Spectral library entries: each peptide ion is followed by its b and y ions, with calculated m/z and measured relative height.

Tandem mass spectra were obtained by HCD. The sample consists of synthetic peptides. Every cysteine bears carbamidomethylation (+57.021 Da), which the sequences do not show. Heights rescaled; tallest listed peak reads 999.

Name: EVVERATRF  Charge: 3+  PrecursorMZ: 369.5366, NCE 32
166.086(70) [y1]
229.118(40) [b2]
322.187(20) [y2]
325.690(210) [y5^2]
390.212(609) [y6^2]
423.235(40) [y3]
439.746(999) [y7^2]
489.280(90) [y8^2]
494.272(160) [y4]

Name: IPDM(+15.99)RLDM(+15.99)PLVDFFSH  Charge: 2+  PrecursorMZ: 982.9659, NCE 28
156.077(999) [y1]
243.109(723) [y2]
390.177(276) [y3]
537.246(413) [y4]
607.799(69) [b10^2]
652.273(379) [y5]
657.333(34) [b11^2]
714.847(207) [b12^2]
742.392(34) [b6]
751.341(103) [y6]
788.381(379) [b13^2]
820.384(413) [y13^2]
857.419(310) [b7]
861.915(69) [b14^2]
864.425(34) [y7]
877.897(138) [y14^2]
905.431(103) [b15^2]
926.424(241) [y15^2]
961.478(207) [y8]
1004.454(172) [b8]
1108.513(138) [y9]
1214.591(69) [b10]
1313.659(138) [b11]
1428.686(138) [b12]
1575.755(69) [b13]
1722.823(103) [b14]
1809.855(69) [b15]

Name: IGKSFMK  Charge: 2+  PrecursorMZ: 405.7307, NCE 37
147.113(679) [y1]
171.113(140) [b2]
278.153(699) [y2]
299.208(30) [b3]
320.678(20) [y5^2]
349.189(90) [y6^2]
386.240(60) [b4]
425.222(410) [y3]
512.254(859) [y4]
533.308(40) [b5]
640.349(140) [y5]
697.370(999) [y6]

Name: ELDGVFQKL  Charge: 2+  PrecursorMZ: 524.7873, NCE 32
132.102(150) [y1]
243.134(170) [b2]
260.197(999) [y2]
268.166(20) [y4^2]
388.255(170) [y3]
415.182(30) [b4]
514.251(30) [b5]
535.324(979) [y4]
634.392(110) [y5]
691.414(400) [y6]
806.441(779) [y7]
917.473(20) [b8]
919.525(40) [y8]

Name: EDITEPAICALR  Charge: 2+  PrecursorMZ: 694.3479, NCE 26
175.119(20) [y1]
245.077(150) [b2]
358.161(80) [b3]
359.240(20) [y3]
400.726(100) [y7^2]
459.209(50) [b4]
519.271(80) [y4]
572.313(20) [y10^2]
588.251(60) [b5]
632.355(30) [y5]
703.392(30) [y6]
800.445(999) [y7]
929.487(170) [y8]
1030.535(240) [y9]
1143.619(20) [y10]

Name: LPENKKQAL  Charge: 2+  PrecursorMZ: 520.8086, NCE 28
203.139(30) [y2]
211.144(30) [b2]
331.198(10) [y3]
340.187(20) [b3]
415.740(40) [y7^2]
419.743(40) [b7^2]
455.261(160) [b8^2]
459.293(30) [y4]
464.267(999) [y8^2]
582.325(10) [b5]
587.388(10) [y5]
701.430(50) [y6]
710.420(20) [b6]
830.473(90) [y7]
838.478(20) [b7]
927.526(80) [y8]

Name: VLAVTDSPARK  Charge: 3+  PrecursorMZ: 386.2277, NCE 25
147.113(20) [y1]
213.160(300) [b2]
236.156(60) [y4^2]
279.672(150) [y5^2]
284.197(90) [b3]
337.185(30) [y6^2]
374.251(30) [y3]
387.709(539) [y7^2]
437.243(360) [y8^2]
471.304(260) [y4]
472.762(999) [y9^2]
529.304(350) [y10^2]
558.336(340) [y5]
673.363(300) [y6]
774.410(769) [y7]
873.479(70) [y8]
944.516(20) [y9]

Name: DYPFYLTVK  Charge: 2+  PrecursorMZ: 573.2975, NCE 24
279.098(70) [b2]
434.252(999) [y7^2]
460.313(10) [y4]
623.376(50) [y5]
770.445(60) [y6]
867.497(360) [y7]

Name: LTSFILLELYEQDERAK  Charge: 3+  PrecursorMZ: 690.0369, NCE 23
147.113(11) [y1]
215.139(340) [b2]
374.251(23) [y3]
449.239(34) [b4]
503.294(34) [y4]
519.746(11) [y8^2]
562.324(23) [b5]
576.288(23) [y9^2]
618.321(11) [y5]
640.810(68) [y10^2]
675.408(11) [b6]
697.352(159) [y11^2]
746.379(23) [y6]
753.894(340) [y12^2]
810.436(272) [y13^2]
875.422(34) [y7]
883.970(170) [y14^2]
927.486(999) [y15^2]
978.010(261) [y16^2]
1038.485(45) [y8]
1151.569(23) [y9]
1280.612(23) [y10]

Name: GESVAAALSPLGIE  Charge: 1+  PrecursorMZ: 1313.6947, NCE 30
148.060(40) [y1]
187.071(40) [b2]
274.103(50) [b3]
318.166(60) [y3]
373.172(20) [b4]
431.250(40) [y4]
444.209(50) [b5]
515.246(90) [b6]
528.303(999) [y5]
586.283(200) [b7]
615.335(400) [y6]
699.367(110) [b8]
728.419(30) [y7]
786.399(140) [b9]
799.456(20) [y8]
883.452(40) [b10]
1053.557(30) [b12]
1166.642(30) [b13]

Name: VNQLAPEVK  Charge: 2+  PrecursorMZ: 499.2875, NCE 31
147.113(470) [y1]
214.119(420) [b2]
236.642(30) [y4^2]
246.181(330) [y2]
272.160(30) [y5^2]
342.177(380) [b3]
375.224(40) [y3]
392.732(40) [y7^2]
449.753(100) [y8^2]
455.261(70) [b4]
472.277(999) [y4]
526.298(60) [b5]
543.314(939) [y5]
656.398(679) [y6]
784.456(420) [y7]
898.499(140) [y8]

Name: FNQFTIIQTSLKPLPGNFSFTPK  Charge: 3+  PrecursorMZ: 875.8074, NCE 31
147.113(70) [y1]
244.166(619) [y2]
262.119(579) [b2]
345.213(200) [y3]
390.177(420) [b3]
492.282(30) [y4]
497.753(100) [y9^2]
537.246(70) [b4]
579.314(90) [y5]
602.822(10) [y11^2]
638.293(30) [b5]
666.869(80) [y12^2]
723.411(20) [y13^2]
726.382(60) [y6]
766.927(20) [y14^2]
817.451(70) [y15^2]
840.425(30) [y7]
864.461(30) [b7]
881.480(130) [y16^2]
897.446(40) [y8]
938.022(240) [y17^2]
994.499(639) [y9]
1045.088(240) [y19^2]
1107.583(50) [y10]
1118.622(160) [y20^2]
1182.652(70) [y21^2]
1204.636(999) [y11]
1239.673(10) [y22^2]
1240.155(30) [b22^2]
1332.731(180) [y12]
1445.815(60) [y13]
1532.847(70) [y14]
1633.895(80) [y15]
1875.037(20) [y17]

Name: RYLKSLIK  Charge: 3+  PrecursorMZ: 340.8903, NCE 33
147.113(999) [y1]
187.144(50) [y3^2]
260.197(559) [y2]
320.172(849) [b2]
324.695(220) [b5^2]
373.281(80) [y3]
381.237(90) [b6^2]
433.256(549) [b3]
460.313(360) [y4]
561.351(380) [b4]
648.383(130) [b5]
761.467(60) [b6]

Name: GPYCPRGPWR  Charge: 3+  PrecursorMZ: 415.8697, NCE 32
155.081(100) [b2]
175.119(110) [y1]
384.717(150) [y6^2]
458.251(20) [y3]
464.732(290) [y7^2]
515.273(60) [y4]
546.264(999) [y8^2]
594.790(40) [y9^2]